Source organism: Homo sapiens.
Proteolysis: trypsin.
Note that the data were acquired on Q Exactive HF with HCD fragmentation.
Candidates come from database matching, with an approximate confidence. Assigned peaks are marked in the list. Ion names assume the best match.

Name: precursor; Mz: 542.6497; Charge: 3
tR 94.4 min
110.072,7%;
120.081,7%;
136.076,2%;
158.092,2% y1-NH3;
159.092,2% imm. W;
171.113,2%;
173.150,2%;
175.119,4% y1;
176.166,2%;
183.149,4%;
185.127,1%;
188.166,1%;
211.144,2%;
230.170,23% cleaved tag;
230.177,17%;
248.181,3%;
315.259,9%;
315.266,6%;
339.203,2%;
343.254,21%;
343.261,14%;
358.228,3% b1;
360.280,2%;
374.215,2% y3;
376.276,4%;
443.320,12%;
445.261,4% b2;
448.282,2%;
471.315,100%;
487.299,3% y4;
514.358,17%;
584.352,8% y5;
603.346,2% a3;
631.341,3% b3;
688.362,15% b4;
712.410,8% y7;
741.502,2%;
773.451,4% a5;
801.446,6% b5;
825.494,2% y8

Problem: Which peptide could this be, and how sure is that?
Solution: (tmt)-QSWGLLGAPIQAR (confidence 0.99)

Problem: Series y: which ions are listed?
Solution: y1, y3, y4, y5, y7 and y8.